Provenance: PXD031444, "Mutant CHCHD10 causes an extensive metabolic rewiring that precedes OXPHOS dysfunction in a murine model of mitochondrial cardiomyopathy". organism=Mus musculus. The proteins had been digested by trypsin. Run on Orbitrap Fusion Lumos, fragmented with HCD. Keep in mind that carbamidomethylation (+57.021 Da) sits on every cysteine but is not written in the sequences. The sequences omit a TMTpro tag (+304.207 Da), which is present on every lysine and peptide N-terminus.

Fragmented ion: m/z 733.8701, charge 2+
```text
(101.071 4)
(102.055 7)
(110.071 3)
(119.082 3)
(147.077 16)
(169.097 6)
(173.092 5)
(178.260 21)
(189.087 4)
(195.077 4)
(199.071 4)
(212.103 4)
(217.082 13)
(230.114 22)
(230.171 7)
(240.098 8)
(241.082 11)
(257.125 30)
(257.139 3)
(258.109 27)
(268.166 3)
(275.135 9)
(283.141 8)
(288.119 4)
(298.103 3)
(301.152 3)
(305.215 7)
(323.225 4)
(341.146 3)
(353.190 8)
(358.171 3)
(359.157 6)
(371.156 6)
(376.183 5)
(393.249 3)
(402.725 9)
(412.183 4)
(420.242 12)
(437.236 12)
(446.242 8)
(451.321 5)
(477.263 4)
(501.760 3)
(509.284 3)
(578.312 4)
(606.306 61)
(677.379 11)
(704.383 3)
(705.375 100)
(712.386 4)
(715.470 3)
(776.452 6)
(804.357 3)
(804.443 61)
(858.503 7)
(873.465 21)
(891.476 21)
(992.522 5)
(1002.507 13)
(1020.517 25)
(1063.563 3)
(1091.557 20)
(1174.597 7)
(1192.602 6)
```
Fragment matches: 147.077: y1+, 275.135: y2+, 376.183: y3+, 420.242: b1+, 477.263: b2+, 606.306: b3+, 705.375: b4+, 804.443: b5+, 891.476: b6+, 1020.517: b7+, 1091.557: b8+, 1192.602: b9+, 257.125: y2-H2O+, 258.109: y2-NH3+, 358.171: y3-H2O+, 359.157: y3-NH3+, 873.465: b6-H2O+, 1002.507: b7-H2O+, 1174.597: b9-H2O+, 578.312: a3+, 677.379: a4+, 776.452: a5+, 992.522: a7+, 1063.563: a8+, 173.092: internal-AT, 189.087: internal-SE-CO, 199.071: internal-SE-H2O, 212.103: internal-TQ-H2O, 217.082: internal-SE, 230.114: internal-TQ, 283.141: internal-ATQ-H2O, 288.119: internal-SEA, 301.152: internal-ATQ, 101.071: Imm-Q, 102.055: Imm-E, 305.215: cleaved tag
First choice: DGEVVSEATQQ
Probability correct: 99%
Molecular formula: C54[13C]7H100N14[15N]2O25; Monoisotopic mass: 1465.7221 Da; Error: +2.4 ppm; Explained intensity: 77%; Bonds covered: 10 of 10; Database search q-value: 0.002; Source protein: Desmin (Des, P31001); Position in protein: 454-464; Neutral mass: 1465.726 Da; Cleavage: one end was not made by the enzyme